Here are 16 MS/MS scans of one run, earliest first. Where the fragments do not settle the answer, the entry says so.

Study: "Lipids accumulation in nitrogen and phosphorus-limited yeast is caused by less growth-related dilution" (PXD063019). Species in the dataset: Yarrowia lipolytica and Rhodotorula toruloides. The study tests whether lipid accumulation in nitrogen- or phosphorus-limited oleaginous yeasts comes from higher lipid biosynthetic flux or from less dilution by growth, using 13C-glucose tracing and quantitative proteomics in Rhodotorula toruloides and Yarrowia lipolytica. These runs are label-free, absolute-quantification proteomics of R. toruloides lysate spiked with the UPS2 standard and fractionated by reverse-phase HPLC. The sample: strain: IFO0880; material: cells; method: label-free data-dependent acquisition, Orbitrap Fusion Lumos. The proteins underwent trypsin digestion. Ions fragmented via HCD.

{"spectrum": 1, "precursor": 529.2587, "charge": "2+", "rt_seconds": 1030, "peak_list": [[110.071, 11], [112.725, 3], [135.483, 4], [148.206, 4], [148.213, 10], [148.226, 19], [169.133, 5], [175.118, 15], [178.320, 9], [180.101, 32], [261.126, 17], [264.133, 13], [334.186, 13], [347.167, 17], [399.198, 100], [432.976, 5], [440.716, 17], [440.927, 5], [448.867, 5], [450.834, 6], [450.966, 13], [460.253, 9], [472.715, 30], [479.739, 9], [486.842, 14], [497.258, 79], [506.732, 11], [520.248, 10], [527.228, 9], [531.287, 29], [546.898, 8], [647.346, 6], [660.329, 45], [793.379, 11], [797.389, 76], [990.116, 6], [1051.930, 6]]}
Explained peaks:
mz,ion
175.118,y1 +R
347.167,y3 +GD
460.253,y4 +I
531.287,y5 +A
660.329,y6 +E
797.389,y7 +H
399.198,y7 2+
472.715,y8 2+ +M(ox)
261.126,b2 +LM(ox)
527.228,b4 +HE
440.716,y8-CH4SO 2+
334.186,b3-CH4SO
647.346,b6-CH4SO
497.258,prec-CH4SO 2+
520.248,prec-H2O 2+
110.071,immonium H
Suggested sequence: LM(ox)HEAIGDR (99%)
PTMs: oxidation on M2; Elemental formula: C43H72N14O15S; Precursor mass error: +0.6 ppm; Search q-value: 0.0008

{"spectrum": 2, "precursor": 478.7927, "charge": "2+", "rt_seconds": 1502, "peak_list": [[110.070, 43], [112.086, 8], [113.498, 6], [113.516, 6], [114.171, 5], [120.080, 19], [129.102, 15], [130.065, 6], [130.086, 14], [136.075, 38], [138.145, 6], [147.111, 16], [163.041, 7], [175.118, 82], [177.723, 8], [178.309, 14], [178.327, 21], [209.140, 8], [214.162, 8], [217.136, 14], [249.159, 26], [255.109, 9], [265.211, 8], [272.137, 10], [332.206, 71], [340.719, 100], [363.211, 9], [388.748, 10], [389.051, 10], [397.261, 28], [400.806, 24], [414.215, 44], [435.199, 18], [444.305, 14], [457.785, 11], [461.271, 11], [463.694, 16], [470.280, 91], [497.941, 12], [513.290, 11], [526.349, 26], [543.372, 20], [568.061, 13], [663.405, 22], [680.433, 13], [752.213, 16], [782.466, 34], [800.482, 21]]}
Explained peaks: no ion series assigned
Suggested sequence: unidentified

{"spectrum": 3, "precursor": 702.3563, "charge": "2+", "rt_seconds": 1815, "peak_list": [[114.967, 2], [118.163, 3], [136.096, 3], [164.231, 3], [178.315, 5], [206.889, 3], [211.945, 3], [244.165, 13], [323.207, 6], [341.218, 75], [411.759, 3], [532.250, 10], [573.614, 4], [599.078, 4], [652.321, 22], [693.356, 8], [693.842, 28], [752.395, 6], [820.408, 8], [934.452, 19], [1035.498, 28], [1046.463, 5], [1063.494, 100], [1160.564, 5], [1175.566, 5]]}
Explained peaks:
mz,ion
244.165,y2 +PK
341.218,y3 +P
752.395,y7
652.321,b5
820.408,b7 +PA
934.452,b8 +N
1063.494,b9 +E
532.250,b9 2+
323.207,y3-H2O
1046.463,b9-NH3
1035.498,a9
693.356,prec-H2O 2+
693.842,prec-NH3 2+
Suggested sequence: RFNYAPANEPPK (90%)
PTMs: none; Elemental formula: C64H94N18O18; Precursor mass error: -0.9 ppm; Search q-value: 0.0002

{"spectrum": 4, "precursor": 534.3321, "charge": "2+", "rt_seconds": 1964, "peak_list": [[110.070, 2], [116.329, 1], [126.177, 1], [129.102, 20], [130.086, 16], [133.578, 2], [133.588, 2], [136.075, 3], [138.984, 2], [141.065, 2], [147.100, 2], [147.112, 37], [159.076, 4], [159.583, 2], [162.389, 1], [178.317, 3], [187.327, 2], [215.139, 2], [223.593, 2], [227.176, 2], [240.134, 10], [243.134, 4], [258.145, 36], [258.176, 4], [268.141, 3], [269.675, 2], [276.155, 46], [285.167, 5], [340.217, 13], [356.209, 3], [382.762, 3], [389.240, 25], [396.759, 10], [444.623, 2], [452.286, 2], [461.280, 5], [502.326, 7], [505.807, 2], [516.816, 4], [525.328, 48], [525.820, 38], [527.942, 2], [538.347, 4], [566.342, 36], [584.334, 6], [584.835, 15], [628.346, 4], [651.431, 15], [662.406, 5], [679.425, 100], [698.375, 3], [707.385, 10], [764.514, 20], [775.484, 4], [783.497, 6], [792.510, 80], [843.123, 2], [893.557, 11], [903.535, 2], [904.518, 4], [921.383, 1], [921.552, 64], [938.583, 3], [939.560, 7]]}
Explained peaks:
mz,ion
147.112,y1 +K
276.155,y2 +E
389.240,y3 +I
502.326,y4 +I
783.497,y7 +API
285.167,b2 +QR
566.342,b5 +API
679.425,b6 +I
340.217,b6 2+
792.510,b7 +I
396.759,b7 2+
921.552,b8 +E
461.280,b8 2+
129.102,y1-H2O
130.086,y1-NH3
258.145,y2-H2O
268.141,b2-NH3
662.406,b6-NH3
775.484,b7-NH3
903.535,b8-H2O
904.518,b8-NH3
538.347,a5
651.431,a6
764.514,a7
893.557,a8
525.328,prec-H2O 2+
525.820,prec-NH3 2+
215.139,internal-IE-CO
227.176,internal-II
243.134,internal-IE
Suggested sequence: QRAPIIIEK (99%)
PTMs: none; Elemental formula: C48H86N14O13; Precursor mass error: -0.2 ppm; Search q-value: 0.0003

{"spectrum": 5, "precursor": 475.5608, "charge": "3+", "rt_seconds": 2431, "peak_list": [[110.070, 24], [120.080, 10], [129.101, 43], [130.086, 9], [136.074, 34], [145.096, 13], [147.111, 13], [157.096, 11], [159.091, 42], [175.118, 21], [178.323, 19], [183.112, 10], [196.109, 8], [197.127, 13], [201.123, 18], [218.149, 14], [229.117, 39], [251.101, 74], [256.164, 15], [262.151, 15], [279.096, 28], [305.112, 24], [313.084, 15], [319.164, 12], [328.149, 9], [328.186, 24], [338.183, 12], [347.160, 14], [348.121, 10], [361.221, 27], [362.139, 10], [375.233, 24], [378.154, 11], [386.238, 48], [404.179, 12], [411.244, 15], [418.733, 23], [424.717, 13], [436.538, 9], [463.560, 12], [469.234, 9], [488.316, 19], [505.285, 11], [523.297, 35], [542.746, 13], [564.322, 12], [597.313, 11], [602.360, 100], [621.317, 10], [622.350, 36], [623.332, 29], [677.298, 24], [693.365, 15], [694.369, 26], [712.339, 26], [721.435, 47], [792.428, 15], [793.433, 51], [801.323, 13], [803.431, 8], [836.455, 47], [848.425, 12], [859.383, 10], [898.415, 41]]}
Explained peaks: no ion series assigned
Suggested sequence: none found

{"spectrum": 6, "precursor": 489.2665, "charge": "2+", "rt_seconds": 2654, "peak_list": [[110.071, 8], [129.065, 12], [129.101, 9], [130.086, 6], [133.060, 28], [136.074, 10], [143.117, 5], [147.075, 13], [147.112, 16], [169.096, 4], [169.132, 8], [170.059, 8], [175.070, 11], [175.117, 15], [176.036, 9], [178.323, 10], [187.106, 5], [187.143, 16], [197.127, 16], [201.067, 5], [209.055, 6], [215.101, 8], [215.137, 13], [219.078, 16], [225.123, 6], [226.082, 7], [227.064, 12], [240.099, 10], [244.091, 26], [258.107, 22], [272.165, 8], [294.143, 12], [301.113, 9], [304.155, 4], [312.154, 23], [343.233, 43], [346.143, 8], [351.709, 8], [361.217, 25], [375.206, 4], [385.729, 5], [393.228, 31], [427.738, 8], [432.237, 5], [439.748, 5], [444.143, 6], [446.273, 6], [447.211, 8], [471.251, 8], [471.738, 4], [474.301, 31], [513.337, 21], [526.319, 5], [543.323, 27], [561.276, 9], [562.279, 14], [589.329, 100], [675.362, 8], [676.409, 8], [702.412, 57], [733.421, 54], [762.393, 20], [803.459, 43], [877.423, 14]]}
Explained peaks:
mz,ion
175.117,y1 +R
361.217,y3 +SV
474.301,y4 +I
589.329,y5 +D
702.412,y6 +L
351.709,y6 2+
803.459,y7 +T
175.070,b2 +SS
393.228,y7-H2O 2+
258.107,b3-H2O
147.075,a2
Suggested sequence: SSTLDISVR (98%)
PTMs: none; Elemental formula: C40H72N12O16; Precursor mass error: -0.5 ppm; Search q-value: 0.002

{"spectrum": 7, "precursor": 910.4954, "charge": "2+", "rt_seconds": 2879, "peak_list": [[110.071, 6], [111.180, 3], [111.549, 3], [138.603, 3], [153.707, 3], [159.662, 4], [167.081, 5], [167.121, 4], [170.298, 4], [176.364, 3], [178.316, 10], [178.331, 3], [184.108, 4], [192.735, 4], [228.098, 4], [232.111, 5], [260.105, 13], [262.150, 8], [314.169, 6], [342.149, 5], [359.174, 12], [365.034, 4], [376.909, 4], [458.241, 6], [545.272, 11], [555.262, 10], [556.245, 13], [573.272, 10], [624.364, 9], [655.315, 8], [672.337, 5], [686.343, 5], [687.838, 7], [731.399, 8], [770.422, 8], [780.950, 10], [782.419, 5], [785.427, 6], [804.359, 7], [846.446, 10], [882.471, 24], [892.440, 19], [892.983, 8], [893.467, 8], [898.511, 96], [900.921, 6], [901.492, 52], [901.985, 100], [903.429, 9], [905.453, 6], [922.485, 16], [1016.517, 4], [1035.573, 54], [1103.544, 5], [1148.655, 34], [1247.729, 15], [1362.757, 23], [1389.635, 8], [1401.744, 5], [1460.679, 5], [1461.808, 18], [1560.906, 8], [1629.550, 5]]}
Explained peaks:
mz,ion
898.511,y8
1035.573,y9 +H
1148.655,y10 +L
1247.729,y11 +V
624.364,y11 2+
1362.757,y12 +D
1461.808,y13 +V
731.399,y13 2+
1560.906,y14 +V
780.950,y14 2+
260.105,b2 +QM
359.174,b3 +V
458.241,b4 +V
573.272,b5 +D
672.337,b6 +V
785.427,b7 +L
922.485,b8 +H
342.149,b3-NH3
555.262,b5-H2O
556.245,b5-NH3
655.315,b6-NH3
905.453,b8-NH3
1103.544,b10-NH3
232.111,a2
545.272,a5
901.492,prec-H2O 2+
901.985,prec-NH3 2+
314.169,internal-VVD
110.071,immonium H
Suggested sequence: QMVVDVLHPTRPNVSK (90%)
PTMs: none; Elemental formula: C79H134N24O23S; Precursor mass error: -0.7 ppm; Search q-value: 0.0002

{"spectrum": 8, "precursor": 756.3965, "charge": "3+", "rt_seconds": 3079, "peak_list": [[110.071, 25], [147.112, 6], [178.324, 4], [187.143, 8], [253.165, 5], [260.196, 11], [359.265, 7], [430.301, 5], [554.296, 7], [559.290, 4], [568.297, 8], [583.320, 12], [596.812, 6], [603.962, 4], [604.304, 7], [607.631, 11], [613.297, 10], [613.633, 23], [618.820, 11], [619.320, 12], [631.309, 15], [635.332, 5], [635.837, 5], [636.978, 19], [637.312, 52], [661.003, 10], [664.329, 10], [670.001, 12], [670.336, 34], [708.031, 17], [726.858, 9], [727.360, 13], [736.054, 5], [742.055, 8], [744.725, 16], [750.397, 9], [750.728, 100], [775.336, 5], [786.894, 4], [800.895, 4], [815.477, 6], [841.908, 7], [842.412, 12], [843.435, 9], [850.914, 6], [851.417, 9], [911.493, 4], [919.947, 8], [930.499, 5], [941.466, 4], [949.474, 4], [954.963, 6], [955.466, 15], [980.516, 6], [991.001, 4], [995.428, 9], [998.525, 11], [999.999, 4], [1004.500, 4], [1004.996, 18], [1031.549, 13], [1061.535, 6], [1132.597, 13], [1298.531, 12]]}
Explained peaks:
mz,ion
147.112,y1 +K
260.196,y2 +I
359.265,y3 +V
430.301,y4 +A
815.477,y7 +FTH
930.499,y8 +D
1031.549,y9 +T
1132.597,y10 +T
635.332,y11 2+ +H
583.320,b5
911.493,b9
998.525,b10 +S
568.297,b11 2+ +H
618.820,b12 2+ +T
726.858,b14 2+ +TD
850.914,b16 2+ +FT
954.963,b18 2+ +HA
1004.500,b19 2+ +V
670.336,y12-NH3 2+
253.165,b2-NH3
980.516,b10-H2O
559.290,b11-H2O 2+
841.908,b16-H2O 2+
750.397,prec-H2O 3+
750.728,prec-NH3 3+
110.071,immonium H
619.320,b12 2+ isotope
635.837,y11 2+ isotope
727.360,b14 2+ isotope
842.412,b16-H2O 2+ isotope
851.417,b16 2+ isotope
Suggested sequence: IRTPDLGGTSHTTDFTHAVIK (99%)
PTMs: none; Elemental formula: C99H159N29O32; Precursor mass error: -1.3 ppm; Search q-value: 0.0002

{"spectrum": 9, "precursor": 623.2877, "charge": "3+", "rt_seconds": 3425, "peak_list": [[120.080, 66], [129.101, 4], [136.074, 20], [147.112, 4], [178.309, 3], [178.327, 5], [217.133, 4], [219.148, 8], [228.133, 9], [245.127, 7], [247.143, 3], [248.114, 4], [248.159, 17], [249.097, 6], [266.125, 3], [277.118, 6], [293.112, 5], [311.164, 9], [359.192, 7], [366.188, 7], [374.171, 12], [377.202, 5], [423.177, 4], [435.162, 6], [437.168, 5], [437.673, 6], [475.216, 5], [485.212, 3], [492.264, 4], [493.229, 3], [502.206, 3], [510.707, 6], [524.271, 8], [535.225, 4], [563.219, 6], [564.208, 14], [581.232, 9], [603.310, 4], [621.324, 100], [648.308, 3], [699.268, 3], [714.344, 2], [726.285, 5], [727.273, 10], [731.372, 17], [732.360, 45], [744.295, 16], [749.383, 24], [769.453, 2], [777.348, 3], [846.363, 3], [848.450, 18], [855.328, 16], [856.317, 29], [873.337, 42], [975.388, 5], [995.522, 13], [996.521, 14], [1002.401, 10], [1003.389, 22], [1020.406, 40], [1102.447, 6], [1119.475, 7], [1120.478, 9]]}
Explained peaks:
mz,ion
147.112,y1 +K
248.159,y2 +T
377.202,y3 +E
524.271,y4 +F
621.324,y5 +P
311.164,y5 2+
749.383,y6 +Q
848.450,y7 +V
995.522,y8 +F
266.125,b2 +QH
581.232,b5 +GEE
744.295,b6 +Y
873.337,b7 +E
437.168,b7 2+
1020.406,b8 +F
510.707,b8 2+
1119.475,b9 +V
129.101,y1-H2O
359.192,y3-H2O
603.310,y5-H2O
731.372,y6-H2O
732.360,y6-NH3
366.188,y6-H2O 2+
248.114,b2-H2O
249.097,b2-NH3
435.162,b4-NH3
563.219,b5-H2O
564.208,b5-NH3
726.285,b6-H2O
727.273,b6-NH3
855.328,b7-H2O
856.317,b7-NH3
1002.401,b8-H2O
1102.447,b9-NH3
217.133,internal-PF-CO
219.148,internal-FV-CO
228.133,internal-VQ
245.127,internal-PF
247.143,internal-FV
277.118,internal-EF
293.112,internal-EY
374.171,internal-PFE
475.216,internal-PFET
120.080,immonium F
136.074,immonium Y
996.521,y8 isotope
1120.478,b9 isotope
Suggested sequence: QHGEEYEFVQPFETK (99%)
PTMs: none; Elemental formula: C85H118N20O28; Precursor mass error: -0.6 ppm; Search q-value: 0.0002

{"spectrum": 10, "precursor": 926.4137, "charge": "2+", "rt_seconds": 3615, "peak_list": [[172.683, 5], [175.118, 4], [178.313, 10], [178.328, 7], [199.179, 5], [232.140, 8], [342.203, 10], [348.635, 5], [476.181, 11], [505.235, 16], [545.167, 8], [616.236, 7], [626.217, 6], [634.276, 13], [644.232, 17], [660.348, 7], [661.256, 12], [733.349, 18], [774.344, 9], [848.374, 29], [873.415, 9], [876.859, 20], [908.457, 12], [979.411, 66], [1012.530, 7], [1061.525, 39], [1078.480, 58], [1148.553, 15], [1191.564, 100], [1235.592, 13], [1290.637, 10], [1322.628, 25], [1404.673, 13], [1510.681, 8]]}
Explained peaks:
mz,ion
175.118,y1 +R
232.140,y2 +G
505.235,y5 +GTD
634.276,y6 +E
733.349,y7 +V
848.374,y8 +D
979.411,y9 +M
1078.480,y10 +V
1191.564,y11 +L
1290.637,y12 +V
1404.673,y13 +N
661.256,b6
774.344,b7 +L
873.415,b8 +V
545.167,b5-NH3
644.232,b6-NH3
476.181,internal-DM(ox)NV
Suggested sequence: GQDM(ox)NVLVMDVEGTDGR (99%)
PTMs: oxidation on M4; Elemental formula: C73H122N22O30S2; Precursor mass error: -0.5 ppm; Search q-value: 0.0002; Protein: FGENESH: predicted gene_16.117 protein (SEY1, A0A0K3CRV0)

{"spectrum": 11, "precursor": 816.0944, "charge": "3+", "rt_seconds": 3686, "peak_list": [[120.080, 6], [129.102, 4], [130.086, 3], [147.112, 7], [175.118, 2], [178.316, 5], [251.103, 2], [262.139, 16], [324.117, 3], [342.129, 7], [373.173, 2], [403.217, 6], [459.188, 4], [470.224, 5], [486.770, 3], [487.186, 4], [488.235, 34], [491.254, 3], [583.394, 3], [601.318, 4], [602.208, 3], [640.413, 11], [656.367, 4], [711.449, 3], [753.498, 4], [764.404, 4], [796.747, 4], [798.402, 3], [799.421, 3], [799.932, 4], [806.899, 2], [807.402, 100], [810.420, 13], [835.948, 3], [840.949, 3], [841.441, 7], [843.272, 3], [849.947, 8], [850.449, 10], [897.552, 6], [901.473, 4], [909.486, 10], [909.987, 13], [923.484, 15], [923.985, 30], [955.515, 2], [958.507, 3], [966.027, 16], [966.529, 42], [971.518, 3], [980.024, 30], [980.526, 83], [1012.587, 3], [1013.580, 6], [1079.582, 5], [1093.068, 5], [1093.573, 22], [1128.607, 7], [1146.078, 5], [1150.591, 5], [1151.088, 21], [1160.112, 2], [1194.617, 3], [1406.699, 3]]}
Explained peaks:
mz,ion
147.112,y1 +K
262.139,y2 +D
488.235,y4 +PE
601.318,y5 +L
486.770,b8 2+
799.421,b15 2+
849.947,b16 2+ +T
923.484,b17 2+ +F
980.024,b18 2+ +L
1093.068,b20 2+ +PE
1150.591,b21 2+ +D
129.102,y1-H2O
130.086,y1-NH3
373.173,y3-H2O
470.224,y4-H2O
807.402,y15-NH3 2+
955.515,b8-NH3
840.949,b16-H2O 2+
841.441,b16-NH3 2+
971.518,b18-NH3 2+
810.420,prec-NH3 3+
324.117,internal-PED-H2O
342.129,internal-PED
120.080,immonium F
850.449,b16 2+ isotope
923.985,b17 2+ isotope
Suggested sequence: RPSSQFLRPAAVSEATFLPEDK (90%)
PTMs: none; Elemental formula: C109H172N30O34; Precursor mass error: -1.6 ppm; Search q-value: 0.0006
Probably co-isolated: QPDYDDGSIGPVLVR/2 at m/z 815.91, with y1 175.118, y5 583.394, y6 640.413, y7 753.498, y9 897.552

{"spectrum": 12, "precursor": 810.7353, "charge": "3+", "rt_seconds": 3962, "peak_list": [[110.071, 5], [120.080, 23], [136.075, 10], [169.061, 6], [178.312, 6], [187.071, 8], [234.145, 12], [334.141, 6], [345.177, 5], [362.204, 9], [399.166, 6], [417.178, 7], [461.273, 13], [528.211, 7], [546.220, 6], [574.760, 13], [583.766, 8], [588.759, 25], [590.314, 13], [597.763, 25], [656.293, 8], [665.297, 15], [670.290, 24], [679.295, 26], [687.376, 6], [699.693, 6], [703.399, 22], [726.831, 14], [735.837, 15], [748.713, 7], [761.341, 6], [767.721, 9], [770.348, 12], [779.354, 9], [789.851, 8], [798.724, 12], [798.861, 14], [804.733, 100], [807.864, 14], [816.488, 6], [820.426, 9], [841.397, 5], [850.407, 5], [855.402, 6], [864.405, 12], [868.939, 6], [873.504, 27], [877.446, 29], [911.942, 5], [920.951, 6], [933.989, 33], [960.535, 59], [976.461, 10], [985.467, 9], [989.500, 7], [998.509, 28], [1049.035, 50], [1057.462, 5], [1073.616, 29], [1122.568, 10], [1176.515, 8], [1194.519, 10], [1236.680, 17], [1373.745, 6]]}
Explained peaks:
mz,ion
234.145,y2 +SK
362.204,y3 +Q
461.273,y4 +V
590.314,y5 +E
703.399,y6 +L
816.488,y7 +I
873.504,y8 +G
960.535,y9 +S
1073.616,y10 +L
1236.680,y11 +Y
1373.745,y12 +H
687.376,y12 2+
820.426,y14 2+ +HE
877.446,y15 2+ +N
933.989,y16 2+ +I
998.509,y17 2+ +E
1049.035,y18 2+ +T
699.693,y18 3+
1122.568,y19 2+ +F
748.713,y19 3+
767.721,y20 3+ +G
187.071,b2 +EG
334.141,b3 +F
1057.462,b9
1194.519,b10 +H
597.763,b10 2+
679.295,b11 2+ +Y
735.837,b12 2+ +L
779.354,b13 2+ +S
807.864,b14 2+ +G
864.405,b15 2+ +I
920.951,b16 2+ +L
985.467,b17 2+ +E
345.177,y3-NH3
868.939,y15-NH3 2+
989.500,y17-H2O 2+
169.061,b2-H2O
417.178,b4-H2O
546.220,b5-H2O
1176.515,b10-H2O
588.759,b10-H2O 2+
670.290,b11-H2O 2+
726.831,b12-H2O 2+
770.348,b13-H2O 2+
798.861,b14-H2O 2+
855.402,b15-H2O 2+
911.942,b16-H2O 2+
976.461,b17-H2O 2+
804.733,prec-H2O 3+
110.071,immonium H
120.080,immonium F
136.075,immonium Y
Suggested sequence: EGFTEINHEHYLSGILEVQSK (99%)
PTMs: none; Elemental formula: C108H164N28O36; Precursor mass error: -0.9 ppm; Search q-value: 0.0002

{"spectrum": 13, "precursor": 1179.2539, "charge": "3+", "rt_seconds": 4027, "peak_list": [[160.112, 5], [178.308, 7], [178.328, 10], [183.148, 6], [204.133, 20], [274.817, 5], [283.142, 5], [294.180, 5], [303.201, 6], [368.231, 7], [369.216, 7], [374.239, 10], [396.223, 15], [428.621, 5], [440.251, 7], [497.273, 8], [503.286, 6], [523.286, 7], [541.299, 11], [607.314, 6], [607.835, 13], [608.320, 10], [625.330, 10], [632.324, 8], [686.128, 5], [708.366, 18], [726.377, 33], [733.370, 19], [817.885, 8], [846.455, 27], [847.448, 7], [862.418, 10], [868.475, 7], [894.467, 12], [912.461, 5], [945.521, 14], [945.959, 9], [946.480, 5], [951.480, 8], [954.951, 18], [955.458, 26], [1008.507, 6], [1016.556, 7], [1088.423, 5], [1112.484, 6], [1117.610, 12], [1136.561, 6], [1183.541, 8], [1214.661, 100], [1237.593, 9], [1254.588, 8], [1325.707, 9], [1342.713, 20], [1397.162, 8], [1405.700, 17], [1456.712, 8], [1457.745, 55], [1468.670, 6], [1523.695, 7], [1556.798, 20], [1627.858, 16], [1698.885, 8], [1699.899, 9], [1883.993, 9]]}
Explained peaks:
mz,ion
204.133,y2 +GK
303.201,y3 +V
374.239,y4 +A
503.286,y5 +E
632.324,y6 +E
733.370,y7 +T
846.455,y8 +L
945.521,y9 +V
1016.556,y10 +A
1117.610,y11 +T
1214.661,y12 +P
607.835,y12 2+
1342.713,y13 +Q
1457.745,y14 +D
1556.798,y15 +V
1627.858,y16 +A
1698.885,y17 +A
1883.993,y19 +GQ
1405.700,y30 2+
283.142,b4
396.223,b5 +L
497.273,b6 +T
625.330,b7 +Q
726.377,b8 +T
894.467,b10 +PA
951.480,b11 +G
1008.507,b12 +G
1136.561,b14 +GA
1325.707,y13-NH3
1397.162,y30-NH3 2+
607.314,b7-H2O
708.366,b8-H2O
368.231,a5
440.251,internal-PLTQ
541.299,internal-PLTQT
1699.899,y17 isotope
Suggested sequence: GGAPLTQTPAGGGATGTQEGQAAVDQPTAVLTEEAVGK (99%)
PTMs: none; Elemental formula: C148H243N43O57; Precursor mass error: -1.1 ppm; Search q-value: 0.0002

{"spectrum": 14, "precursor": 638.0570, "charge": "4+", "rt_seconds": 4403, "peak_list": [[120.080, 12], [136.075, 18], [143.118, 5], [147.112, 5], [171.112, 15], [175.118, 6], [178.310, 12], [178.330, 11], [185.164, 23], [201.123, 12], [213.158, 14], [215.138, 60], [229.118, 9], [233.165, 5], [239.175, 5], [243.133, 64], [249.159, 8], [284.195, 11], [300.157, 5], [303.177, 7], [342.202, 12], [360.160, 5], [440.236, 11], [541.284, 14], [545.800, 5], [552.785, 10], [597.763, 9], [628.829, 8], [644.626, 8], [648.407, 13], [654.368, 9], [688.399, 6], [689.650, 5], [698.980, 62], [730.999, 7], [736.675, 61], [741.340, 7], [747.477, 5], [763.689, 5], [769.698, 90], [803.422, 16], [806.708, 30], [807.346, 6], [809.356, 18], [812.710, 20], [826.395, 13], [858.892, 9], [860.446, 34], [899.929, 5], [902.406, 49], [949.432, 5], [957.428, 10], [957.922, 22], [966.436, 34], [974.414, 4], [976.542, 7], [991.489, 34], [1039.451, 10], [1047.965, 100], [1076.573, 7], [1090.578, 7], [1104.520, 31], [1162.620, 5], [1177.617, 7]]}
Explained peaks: no ion series assigned
Suggested sequence: unassigned

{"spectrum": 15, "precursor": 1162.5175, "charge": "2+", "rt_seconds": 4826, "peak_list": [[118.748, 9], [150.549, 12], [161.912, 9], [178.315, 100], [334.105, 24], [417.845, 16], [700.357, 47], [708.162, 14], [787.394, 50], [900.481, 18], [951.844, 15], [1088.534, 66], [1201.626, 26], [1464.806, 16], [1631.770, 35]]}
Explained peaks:
mz,ion
700.357,y6
787.394,y7 +S
900.481,y8 +L
1088.534,y10 +GM
1201.626,y11 +L
1631.770,y14 +C(nem)TT
334.105,b3 +AM(ox)D
Suggested sequence: AM(ox)DMEVC(nem)TTLGMLSPEQAQK (85%); AMDM(ox)EVC(nem)TTLGMLSPEQAQK (5%)
Same sequence; the site is what is uncertain.
PTMs: oxidation on M2 and N-ethylmaleimide on C7; Elemental formula: C95H158N24O35S4; Precursor mass error: +0.0 ppm; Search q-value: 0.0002

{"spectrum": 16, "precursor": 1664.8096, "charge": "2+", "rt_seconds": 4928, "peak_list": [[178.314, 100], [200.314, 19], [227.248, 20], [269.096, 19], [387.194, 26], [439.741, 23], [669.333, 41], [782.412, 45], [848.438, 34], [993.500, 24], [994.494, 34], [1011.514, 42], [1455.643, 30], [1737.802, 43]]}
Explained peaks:
mz,ion
387.194,y3 +PDR
669.333,y6 +PNA
782.412,y7 +L
994.494,y9 +PD
1737.802,y16
848.438,b8
1011.514,b9 +Y
993.500,b9-H2O
Suggested sequence: GSVQYLSLYPGDPLTPGQPSYNPDLPNAPDR (60%)